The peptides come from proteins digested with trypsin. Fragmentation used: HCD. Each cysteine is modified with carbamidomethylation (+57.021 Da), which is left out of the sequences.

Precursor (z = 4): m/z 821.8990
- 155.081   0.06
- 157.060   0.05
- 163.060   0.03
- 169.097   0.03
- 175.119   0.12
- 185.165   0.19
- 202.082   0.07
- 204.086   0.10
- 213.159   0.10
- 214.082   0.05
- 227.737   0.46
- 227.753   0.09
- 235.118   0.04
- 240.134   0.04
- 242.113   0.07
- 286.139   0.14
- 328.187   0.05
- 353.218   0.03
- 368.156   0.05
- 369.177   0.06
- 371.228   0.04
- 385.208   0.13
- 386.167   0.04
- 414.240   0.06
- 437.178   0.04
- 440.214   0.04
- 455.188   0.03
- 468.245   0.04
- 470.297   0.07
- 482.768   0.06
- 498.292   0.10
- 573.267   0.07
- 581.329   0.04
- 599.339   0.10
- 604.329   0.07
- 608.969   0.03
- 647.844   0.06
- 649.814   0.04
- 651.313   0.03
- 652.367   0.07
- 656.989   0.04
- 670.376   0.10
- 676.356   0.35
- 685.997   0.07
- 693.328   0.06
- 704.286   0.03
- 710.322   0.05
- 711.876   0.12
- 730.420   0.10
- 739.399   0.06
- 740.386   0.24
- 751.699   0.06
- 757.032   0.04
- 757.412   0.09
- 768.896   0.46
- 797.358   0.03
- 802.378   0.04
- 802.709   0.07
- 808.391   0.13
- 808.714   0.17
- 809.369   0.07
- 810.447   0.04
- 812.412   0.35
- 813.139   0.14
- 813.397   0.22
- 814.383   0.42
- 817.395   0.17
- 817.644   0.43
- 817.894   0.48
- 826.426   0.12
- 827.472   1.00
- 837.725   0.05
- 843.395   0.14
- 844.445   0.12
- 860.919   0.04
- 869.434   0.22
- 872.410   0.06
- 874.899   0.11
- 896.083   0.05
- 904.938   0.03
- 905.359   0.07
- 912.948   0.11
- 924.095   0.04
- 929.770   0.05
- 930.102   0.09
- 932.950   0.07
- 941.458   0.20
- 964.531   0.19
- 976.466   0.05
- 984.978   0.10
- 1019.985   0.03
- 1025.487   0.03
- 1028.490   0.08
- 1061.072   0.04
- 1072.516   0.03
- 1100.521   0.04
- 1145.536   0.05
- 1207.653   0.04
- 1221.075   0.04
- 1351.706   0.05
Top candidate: VLDGLTASSPGSGSSSGSNSGGAGSGSVHPGGTAGVLR (confidence 99%)
Modifications: none
Chemical formula: C132H218N44O54
Calculated mass: 3283.5665 Da
Error: +0.1 ppm
Explained intensity: 74%
Backbone bonds with an ion: 25 of 37
Residues whose order the peaks leave open: V1-L2, P10-S12, G13-S14, G26-V28, G31-L37
Identified fragments:
ion	m/z
y1	175.119
y8	730.420
y9	827.472
y9^2+	414.240
y10	964.531
y10^2+	482.768
y13	1207.653
y13^2+	604.329
y14^2+	647.844
y15	1351.706
y15^2+	676.356
y16^2+	711.876
y17^2+	740.386
y18^2+	768.896
y19^2+	812.412
y20^2+	869.434
y21^2+	912.948
y21^3+	608.969
y22^2+	941.458
y23^2+	984.978
y23^3+	656.989
y24^2+	1028.490
y24^3+	685.997
y26^2+	1100.521
y29^2+	1221.075
y29^3+	814.383
y30^3+	843.395
y31^3+	872.410
y32^3+	896.083
y33^3+	929.770
b2	213.159
b3	328.187
b4	385.208
b5	498.292
b6	599.339
b7	670.376
b8	757.412
b9	844.445
y9-NH3	810.447
y20-NH3^2+	860.919
y22-NH3^2+	932.950
y23-NH3^2+	976.466
y24-NH3^2+	1019.985
b6-H2O	581.329
b7-H2O	652.367
b8-H2O	739.399
b9-H2O	826.426
a2	185.165
a5	470.297
parent-H2O^4+	817.395
parent-NH3^4+	817.644
int PG	155.081
int SN	202.082
int HP	235.118
int SPG	242.113
int LDG	286.139
int PGSGS	386.167
parent-NH3^4+ M+1	817.894
y33^3+ M+1	930.102